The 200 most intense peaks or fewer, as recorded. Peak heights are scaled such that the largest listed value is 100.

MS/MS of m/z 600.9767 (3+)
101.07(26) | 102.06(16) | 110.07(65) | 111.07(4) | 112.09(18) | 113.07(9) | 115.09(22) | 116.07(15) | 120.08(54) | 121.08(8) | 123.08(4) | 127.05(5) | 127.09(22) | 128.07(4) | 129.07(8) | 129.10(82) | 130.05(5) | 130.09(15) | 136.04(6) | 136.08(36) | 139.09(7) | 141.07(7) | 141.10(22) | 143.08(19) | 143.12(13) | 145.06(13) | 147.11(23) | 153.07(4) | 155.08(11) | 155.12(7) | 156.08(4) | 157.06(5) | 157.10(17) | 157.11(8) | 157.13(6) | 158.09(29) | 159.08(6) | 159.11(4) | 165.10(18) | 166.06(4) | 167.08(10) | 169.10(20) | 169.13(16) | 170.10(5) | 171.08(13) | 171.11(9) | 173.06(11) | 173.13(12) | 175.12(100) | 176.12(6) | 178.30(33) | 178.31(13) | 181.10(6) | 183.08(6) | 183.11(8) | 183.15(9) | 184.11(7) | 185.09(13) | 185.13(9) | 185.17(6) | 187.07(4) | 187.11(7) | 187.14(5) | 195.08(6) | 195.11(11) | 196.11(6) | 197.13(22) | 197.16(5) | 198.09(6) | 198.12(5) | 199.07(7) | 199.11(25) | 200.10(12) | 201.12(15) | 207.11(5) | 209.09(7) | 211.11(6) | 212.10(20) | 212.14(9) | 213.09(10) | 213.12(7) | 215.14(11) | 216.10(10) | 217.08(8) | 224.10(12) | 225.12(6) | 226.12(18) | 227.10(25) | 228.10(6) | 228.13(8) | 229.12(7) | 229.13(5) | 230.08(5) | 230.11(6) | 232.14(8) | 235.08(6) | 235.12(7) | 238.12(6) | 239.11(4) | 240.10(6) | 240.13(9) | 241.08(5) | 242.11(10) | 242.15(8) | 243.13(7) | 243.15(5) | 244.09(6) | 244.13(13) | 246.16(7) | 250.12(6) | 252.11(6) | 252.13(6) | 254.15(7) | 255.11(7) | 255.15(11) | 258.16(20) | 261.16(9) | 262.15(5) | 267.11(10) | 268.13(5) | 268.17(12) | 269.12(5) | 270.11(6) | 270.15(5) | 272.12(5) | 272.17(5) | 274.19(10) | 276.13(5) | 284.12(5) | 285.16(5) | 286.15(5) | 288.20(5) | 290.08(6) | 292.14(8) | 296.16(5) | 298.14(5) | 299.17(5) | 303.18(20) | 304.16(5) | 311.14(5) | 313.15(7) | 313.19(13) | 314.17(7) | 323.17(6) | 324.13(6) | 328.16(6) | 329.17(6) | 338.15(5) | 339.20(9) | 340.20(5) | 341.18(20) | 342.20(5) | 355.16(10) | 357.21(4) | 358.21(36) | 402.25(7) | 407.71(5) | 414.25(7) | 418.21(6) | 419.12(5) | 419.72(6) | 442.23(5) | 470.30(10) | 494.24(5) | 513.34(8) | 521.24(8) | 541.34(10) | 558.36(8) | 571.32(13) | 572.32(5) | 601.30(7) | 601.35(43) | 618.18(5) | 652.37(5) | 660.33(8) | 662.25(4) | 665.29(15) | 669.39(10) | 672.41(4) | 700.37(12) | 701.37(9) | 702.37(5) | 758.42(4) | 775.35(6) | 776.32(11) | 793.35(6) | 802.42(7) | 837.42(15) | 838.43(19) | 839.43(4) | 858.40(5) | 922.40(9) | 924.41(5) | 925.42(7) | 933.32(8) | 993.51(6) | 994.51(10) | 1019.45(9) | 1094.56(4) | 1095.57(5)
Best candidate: KVELAQLPEQGSM[Dioxidation]PNK
Confidence in the match: toss-up
Neutral mass: 1799.908 Da
Assigned peaks: 129.10 (y1-H2O), 358.21 (y3), 101.07 (Q immonium), 147.11 (y1), 341.18 (y3-NH3), 102.06 (E immonium), 665.29 (y6), 130.09 (y1-NH3), 244.13 (y2-NH3), 776.32 (y7-NH3), 541.34 (b5), 669.39 (b6), 470.30 (b4), 1019.45 (y9), 261.16 (y2), 339.20 (b3-H2O), 922.40 (y8), 513.34 (a5), 521.24 (y4), 793.35 (y7), 340.20 (y3-H2O), 243.15 (y2-H2O), 652.37 (b6-NH3), 357.21 (b3)

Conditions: Sample origin: Scylla paramamosain. Enzyme used for proteolysis: trypsin. MS/MS on Orbitrap Fusion Lumos, fragmentation by HCD.